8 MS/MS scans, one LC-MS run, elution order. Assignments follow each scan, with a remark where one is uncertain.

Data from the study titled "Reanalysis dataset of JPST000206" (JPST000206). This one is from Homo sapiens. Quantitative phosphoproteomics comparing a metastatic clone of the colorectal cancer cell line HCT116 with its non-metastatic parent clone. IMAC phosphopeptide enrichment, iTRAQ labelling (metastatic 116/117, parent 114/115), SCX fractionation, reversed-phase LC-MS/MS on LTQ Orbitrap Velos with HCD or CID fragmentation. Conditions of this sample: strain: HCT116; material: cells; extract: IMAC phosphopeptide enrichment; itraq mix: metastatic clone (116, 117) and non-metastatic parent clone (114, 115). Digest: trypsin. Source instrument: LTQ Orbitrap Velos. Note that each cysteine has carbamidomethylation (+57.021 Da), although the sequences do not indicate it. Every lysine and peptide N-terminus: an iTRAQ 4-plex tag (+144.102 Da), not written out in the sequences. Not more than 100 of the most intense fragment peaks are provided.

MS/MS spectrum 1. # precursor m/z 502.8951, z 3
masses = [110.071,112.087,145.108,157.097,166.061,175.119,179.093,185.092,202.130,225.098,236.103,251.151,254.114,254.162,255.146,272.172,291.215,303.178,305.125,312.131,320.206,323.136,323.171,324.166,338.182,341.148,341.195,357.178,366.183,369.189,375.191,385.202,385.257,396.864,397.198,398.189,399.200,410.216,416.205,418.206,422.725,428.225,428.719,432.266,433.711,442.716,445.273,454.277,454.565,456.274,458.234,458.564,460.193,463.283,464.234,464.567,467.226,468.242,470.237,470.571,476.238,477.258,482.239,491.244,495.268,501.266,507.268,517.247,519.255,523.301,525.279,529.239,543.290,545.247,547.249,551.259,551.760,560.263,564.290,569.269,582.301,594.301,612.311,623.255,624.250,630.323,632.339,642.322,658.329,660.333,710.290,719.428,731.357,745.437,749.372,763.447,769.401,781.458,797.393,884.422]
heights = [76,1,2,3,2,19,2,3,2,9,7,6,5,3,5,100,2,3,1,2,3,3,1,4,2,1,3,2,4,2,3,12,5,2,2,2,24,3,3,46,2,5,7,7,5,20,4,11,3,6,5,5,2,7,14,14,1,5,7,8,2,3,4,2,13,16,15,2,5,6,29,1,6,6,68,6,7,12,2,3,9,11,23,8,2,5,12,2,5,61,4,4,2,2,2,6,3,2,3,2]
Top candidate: GTDELHSPSS(+79.97)PR
Posterior probability: 98%
Also possible: nothing close
Backbone bonds with an ion: 10 of 11
Peak identities: 110.071 [imm. H], 112.087 [imm. R-NH3], 145.108 [intact tag], 157.097 [internal-SP-CO], 175.119 [y1], 185.092 [internal-SP], 202.130 [b1], 225.098 [internal-HS], 251.151 [internal-LH], 254.162 [y2-H2O], 255.146 [y2-NH3], 272.172 [y2], 303.178 [b2], 312.131 [y5++], 338.182 [internal-LHS], 341.195 [y3-H3PO4], 375.191 [y7-H3PO4++], 399.200 [b6++], 418.206 [b3], 428.225 [y4-H3PO4], 433.711 [b7-H2O++], 442.716 [b7++], 467.226 [internal-ELHS], 470.237 [p-H3PO4+++], 470.571 [p-H3PO4+++ M+1], 482.239 [b8-H2O++], 491.244 [b8++], 519.255 [a4], 525.279 [y5-H3PO4], 529.239 [b4-H2O], 545.247 [y9++], 547.249 [b4], 569.269 [b10-H3PO4++], 612.311 [y6-H3PO4], 623.255 [y5], 624.250 [y5 M+1], 632.339 [a5], 642.322 [b5-H2O], 660.333 [b5], 710.290 [y6], 749.372 [y7-H3PO4], 769.401 [a6], 797.393 [b6], 884.422 [b7]

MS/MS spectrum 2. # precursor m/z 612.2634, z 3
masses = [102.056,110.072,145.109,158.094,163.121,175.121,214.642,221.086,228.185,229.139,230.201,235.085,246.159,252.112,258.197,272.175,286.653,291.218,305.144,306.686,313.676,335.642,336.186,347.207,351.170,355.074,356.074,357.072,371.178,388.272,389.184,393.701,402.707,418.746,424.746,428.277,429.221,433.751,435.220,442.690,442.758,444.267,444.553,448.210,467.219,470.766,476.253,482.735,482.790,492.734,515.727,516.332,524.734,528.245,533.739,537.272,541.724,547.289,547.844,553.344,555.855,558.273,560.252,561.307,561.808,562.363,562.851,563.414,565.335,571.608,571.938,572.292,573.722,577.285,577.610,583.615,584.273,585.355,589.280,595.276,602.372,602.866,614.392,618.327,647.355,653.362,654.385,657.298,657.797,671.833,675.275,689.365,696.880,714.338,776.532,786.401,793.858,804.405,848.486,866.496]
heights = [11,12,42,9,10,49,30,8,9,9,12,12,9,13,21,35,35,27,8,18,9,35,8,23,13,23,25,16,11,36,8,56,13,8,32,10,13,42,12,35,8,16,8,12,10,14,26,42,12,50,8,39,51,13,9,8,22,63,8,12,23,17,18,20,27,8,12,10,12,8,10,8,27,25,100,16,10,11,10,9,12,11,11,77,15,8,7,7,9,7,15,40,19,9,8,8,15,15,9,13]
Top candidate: S(+79.97)RSDVDM(+15.99)DAAAEATR
Posterior probability: 75%
Also possible: SRS(+79.97)DVDM(+15.99)DAAAEATR [25%]
Peak identities (best match): 102.056 [imm. E], 145.109 [intact tag], 158.094 [y1-NH3], 175.121 [y1], 229.139 [b3-H3PO4++], 286.653 [b4-H3PO4++], 335.642 [b4++], 336.186 [b5-H3PO4++], 347.207 [y3], 393.701 [b6-H3PO4++], 442.690 [b6++], 467.219 [b7-H3PO4++], 476.253 [y4], 524.734 [b8-H3PO4++], 547.289 [y5], 560.252 [b9-H3PO4++], 572.292 [b4-H3PO4], 573.722 [b8++], 618.327 [y6], 689.365 [y7], 786.401 [b6-H3PO4]

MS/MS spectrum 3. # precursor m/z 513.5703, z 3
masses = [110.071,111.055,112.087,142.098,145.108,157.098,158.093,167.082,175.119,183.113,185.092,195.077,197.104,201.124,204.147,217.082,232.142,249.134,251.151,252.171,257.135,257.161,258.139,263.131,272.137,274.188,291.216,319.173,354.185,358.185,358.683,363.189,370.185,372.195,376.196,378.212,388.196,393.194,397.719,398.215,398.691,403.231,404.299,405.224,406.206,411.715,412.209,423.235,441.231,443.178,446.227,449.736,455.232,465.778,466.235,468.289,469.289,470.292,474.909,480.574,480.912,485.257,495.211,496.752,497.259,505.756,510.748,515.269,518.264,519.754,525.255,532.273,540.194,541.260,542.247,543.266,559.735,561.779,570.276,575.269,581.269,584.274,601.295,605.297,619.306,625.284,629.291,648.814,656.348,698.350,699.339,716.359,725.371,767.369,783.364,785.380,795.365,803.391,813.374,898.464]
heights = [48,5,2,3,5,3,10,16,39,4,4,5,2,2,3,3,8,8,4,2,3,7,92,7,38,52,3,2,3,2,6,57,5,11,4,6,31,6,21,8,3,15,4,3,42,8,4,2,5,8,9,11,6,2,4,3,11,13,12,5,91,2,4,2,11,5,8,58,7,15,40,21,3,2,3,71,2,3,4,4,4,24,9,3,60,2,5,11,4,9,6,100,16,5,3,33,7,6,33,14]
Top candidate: SSSHLS(+79.97)PSEEVR
Posterior probability: 99%
Also possible: nothing close
Backbone bonds with an ion: 11 of 11
Peak identities: 110.071 [imm. H], 112.087 [imm. R-NH3], 145.108 [intact tag], 157.098 [internal-PS-CO], 158.093 [y1-NH3], 167.082 [internal-PS-H2O], 175.119 [y1], 185.092 [internal-PS], 204.147 [a1], 217.082 [internal-SE], 232.142 [b1], 251.151 [internal-HL], 257.161 [y2-NH3], 263.131 [b4-H2O++], 272.137 [b4++], 274.188 [y2], 319.173 [b2], 358.683 [y6++], 363.189 [b6-H3PO4++], 378.212 [a3], 388.196 [b3-H2O], 393.194 [y7-H3PO4++], 403.231 [y3], 406.206 [b3], 411.715 [b7-H3PO4++], 443.178 [internal-PSEE], 449.736 [y8-H3PO4++], 455.232 [b8-H3PO4++], 480.912 [p-H3PO4+++], 495.211 [b8-H2O++], 515.269 [a4], 518.264 [y9-H3PO4++], 519.754 [b9-H3PO4++], 525.255 [b4-H2O], 532.273 [y4], 542.247 [internal-PSEEV], 543.266 [b4], 559.735 [b9-H2O++], 561.779 [y10-H3PO4++], 584.274 [b10-H3PO4++], 601.295 [y5-H2O], 605.297 [y11-H3PO4++], 619.306 [y5], 656.348 [b5], 698.350 [y6-H2O], 716.359 [y6], 725.371 [b6-H3PO4], 785.380 [y7-H3PO4], 898.464 [y8-H3PO4]

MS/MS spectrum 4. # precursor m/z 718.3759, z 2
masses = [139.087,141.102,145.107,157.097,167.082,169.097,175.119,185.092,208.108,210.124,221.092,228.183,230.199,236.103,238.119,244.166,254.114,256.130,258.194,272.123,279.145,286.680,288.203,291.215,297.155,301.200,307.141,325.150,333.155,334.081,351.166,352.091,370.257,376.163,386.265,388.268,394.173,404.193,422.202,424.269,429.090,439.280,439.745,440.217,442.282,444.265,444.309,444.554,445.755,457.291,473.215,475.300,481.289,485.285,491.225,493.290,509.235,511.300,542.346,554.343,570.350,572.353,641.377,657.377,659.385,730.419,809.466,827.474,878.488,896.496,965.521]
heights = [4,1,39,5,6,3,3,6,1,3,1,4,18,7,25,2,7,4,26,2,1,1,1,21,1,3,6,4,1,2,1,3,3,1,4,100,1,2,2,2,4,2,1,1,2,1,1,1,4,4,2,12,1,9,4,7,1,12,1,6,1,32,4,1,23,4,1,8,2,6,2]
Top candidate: LPSS(+79.97)PASPSPK
Posterior probability: 98%
Also possible: nothing close
Backbone bonds with an ion: 9 of 10
Peak identities: 141.102 [internal-PA-CO], 145.107 [intact tag], 157.097 [internal-PS-CO], 167.082 [internal-PS-H2O], 169.097 [internal-PA], 185.092 [internal-PS], 230.199 [a1], 238.119 [internal-PAS-H2O], 254.114 [internal-SPS-H2O], 256.130 [internal-PAS], 258.194 [b1], 272.123 [internal-SPS], 291.215 [y1], 334.081 [internal-PSS(+79.97)-H2O], 352.091 [internal-PSS(+79.97)], 370.257 [y2-H2O], 388.268 [y2], 424.269 [b3-H2O], 440.217 [internal-PASPS], 442.282 [b3], 457.291 [y3-H2O], 475.300 [y3], 511.300 [b4-H3PO4], 554.343 [y4-H2O], 572.353 [y4], 641.377 [y5-H2O], 659.385 [y5], 730.419 [y6], 809.466 [y7-H2O], 827.474 [y7], 896.496 [y8-H3PO4]

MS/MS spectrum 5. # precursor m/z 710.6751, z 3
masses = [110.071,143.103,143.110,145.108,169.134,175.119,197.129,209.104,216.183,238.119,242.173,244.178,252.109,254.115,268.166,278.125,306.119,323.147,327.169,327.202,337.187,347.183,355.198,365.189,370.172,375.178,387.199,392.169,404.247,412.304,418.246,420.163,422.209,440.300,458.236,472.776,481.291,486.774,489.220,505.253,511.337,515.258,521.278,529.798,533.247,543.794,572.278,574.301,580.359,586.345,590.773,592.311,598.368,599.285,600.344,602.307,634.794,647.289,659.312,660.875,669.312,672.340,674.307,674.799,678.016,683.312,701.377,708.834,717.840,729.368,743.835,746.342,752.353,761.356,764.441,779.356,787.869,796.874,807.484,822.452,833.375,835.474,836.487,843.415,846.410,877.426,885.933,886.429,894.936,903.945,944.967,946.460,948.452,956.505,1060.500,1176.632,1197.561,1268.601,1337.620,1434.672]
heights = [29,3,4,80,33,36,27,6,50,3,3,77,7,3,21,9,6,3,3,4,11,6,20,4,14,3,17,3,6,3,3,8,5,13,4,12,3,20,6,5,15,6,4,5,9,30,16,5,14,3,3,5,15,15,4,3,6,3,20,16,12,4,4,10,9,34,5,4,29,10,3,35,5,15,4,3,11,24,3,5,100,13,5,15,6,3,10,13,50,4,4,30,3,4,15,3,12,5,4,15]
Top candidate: VPVASPS(+79.97)AHNISSSGGAPDR
Posterior probability: 99%
Also possible: nothing close
Backbone bonds with an ion: 16 of 19
Peak identities: 110.071 [imm. H], 145.108 [intact tag], 169.134 [internal-PV-CO], 175.119 [y1], 197.129 [internal-PV], 209.104 [internal-AH], 216.183 [a1], 244.178 [b1], 252.109 [internal-HN], 268.166 [internal-PVA], 323.147 [internal-AHN], 355.198 [internal-PVAS], 365.189 [internal-HNI], 370.172 [y3-NH3], 387.199 [y3], 412.304 [a3], 440.300 [b3], 458.236 [y4], 486.774 [b9-H3PO4++], 511.337 [b4], 515.258 [y5], 543.794 [b10-H3PO4++], 572.278 [y6], 580.359 [b5-H2O], 590.773 [y12-NH3++], 598.368 [b5], 599.285 [y12++], 659.312 [y7], 669.312 [y14-H3PO4++], 678.016 [p-H3PO4+++], 717.840 [y15-H3PO4++], 746.342 [y8], 761.356 [y16-H3PO4++], 764.441 [b7-H3PO4], 796.874 [y17-H3PO4++], 833.375 [y9], 835.474 [b8-H3PO4], 836.487 [b8-H3PO4 M+1], 846.410 [y18-H3PO4++], 894.936 [y19-H3PO4++], 946.460 [y10], 1060.500 [y11], 1197.561 [y12], 1268.601 [y13], 1337.620 [y14-H3PO4], 1434.672 [y15-H3PO4]

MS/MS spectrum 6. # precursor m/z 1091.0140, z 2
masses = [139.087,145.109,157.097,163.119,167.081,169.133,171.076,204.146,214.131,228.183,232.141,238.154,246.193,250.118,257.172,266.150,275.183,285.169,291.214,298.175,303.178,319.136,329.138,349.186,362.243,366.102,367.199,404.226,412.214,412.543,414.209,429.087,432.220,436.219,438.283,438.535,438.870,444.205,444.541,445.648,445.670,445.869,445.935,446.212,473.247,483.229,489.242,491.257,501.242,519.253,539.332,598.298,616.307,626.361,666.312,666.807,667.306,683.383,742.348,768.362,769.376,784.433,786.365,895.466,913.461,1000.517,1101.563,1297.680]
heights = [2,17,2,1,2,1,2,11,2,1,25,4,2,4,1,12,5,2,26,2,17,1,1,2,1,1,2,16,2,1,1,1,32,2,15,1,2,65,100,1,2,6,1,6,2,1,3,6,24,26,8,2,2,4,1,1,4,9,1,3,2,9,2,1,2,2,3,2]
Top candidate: SAESPTS(+79.97)PVTSETGSTFK
Posterior probability: 65%
Also possible: SAESPT(+79.97)SPVTSETGSTFK [30%]
Peak identities (best match): 145.109 [intact tag], 204.146 [a1], 232.141 [b1], 275.183 [a2], 285.169 [b2-H2O], 291.214 [y1], 298.175 [internal-PVT], 303.178 [b2], 366.102 [internal-PTS(+79.97)], 404.226 [a3], 414.209 [b3-H2O], 432.220 [b3], 438.283 [y2], 491.257 [a4], 501.242 [b4-H2O], 519.253 [b4], 539.332 [y3], 598.298 [b5-H2O], 616.307 [b5], 626.361 [y4], 683.383 [y5], 784.433 [y6], 895.466 [y7-H2O], 1101.563 [y9], 1297.680 [y11]

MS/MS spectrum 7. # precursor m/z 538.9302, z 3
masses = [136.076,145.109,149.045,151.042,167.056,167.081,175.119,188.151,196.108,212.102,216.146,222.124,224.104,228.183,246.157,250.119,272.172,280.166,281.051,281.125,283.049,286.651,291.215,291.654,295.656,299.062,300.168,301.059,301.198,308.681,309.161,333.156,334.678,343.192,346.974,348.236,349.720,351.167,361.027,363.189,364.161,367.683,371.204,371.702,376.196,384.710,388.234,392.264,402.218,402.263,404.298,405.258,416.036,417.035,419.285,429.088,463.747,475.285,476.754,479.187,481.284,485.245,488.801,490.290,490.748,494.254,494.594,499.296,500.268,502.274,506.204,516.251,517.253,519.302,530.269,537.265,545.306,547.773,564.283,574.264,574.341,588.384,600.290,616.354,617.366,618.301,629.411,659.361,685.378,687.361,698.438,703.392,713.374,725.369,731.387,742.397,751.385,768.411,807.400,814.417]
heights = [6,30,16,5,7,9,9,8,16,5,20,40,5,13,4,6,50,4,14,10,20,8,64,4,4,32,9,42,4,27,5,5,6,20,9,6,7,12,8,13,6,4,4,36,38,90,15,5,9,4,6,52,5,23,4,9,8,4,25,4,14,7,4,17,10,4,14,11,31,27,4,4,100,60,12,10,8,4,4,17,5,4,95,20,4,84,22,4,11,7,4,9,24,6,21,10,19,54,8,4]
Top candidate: AWDTLTS(+79.97)PNNK
Posterior probability: 80%
Also possible: AWDTLT(+79.97)SPNNK [15%]
Peak identities (best match): 145.109 [intact tag], 188.151 [a1], 216.146 [b1], 291.215 [y1], 300.168 [y4-NH3++], 308.681 [y4++], 343.192 [y5-H3PO4++], 388.234 [y2-NH3], 405.258 [y2], 479.187 [internal-LTS(+79.97)P], 502.274 [y3-NH3], 516.251 [internal-WDTL], 517.253 [b3], 519.302 [y3], 600.290 [b4-H2O], 616.354 [y4], 617.366 [y4 M+1], 618.301 [b4], 685.378 [y5-H3PO4], 703.392 [a5], 713.374 [b5-H2O], 731.387 [b5], 814.417 [b6-H2O]

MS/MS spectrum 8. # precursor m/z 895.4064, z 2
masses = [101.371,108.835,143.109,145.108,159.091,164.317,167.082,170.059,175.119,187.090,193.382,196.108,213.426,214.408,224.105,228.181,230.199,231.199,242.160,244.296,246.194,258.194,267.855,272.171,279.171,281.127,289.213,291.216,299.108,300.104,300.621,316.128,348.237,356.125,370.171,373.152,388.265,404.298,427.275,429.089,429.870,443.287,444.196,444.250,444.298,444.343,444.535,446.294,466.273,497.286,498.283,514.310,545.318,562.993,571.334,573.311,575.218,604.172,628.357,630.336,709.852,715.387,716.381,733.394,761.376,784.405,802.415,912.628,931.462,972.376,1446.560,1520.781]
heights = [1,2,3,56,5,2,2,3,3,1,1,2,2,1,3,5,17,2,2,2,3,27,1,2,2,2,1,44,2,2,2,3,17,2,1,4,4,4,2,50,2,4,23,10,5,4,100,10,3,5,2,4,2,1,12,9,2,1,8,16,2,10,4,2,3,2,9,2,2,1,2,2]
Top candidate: IWEGMESSGGS(+79.97)PGK
Posterior probability: 98%
Also possible: nothing close
Backbone bonds with an ion: 6 of 13
Peak identities: 145.108 [intact tag], 159.091 [imm. W], 230.199 [a1], 231.199 [a1 M+1], 258.194 [b1], 291.216 [y1], 348.237 [y2], 373.152 [internal-WEG], 427.275 [y3-H2O], 514.310 [y4-H3PO4], 545.318 [a3], 571.334 [y5-H3PO4], 573.311 [b3], 628.357 [y6-H3PO4], 630.336 [b4], 715.387 [y7-H3PO4], 716.381 [y7-H3PO4 M+1], 761.376 [b5], 802.415 [y8-H3PO4], 931.462 [y9-H3PO4]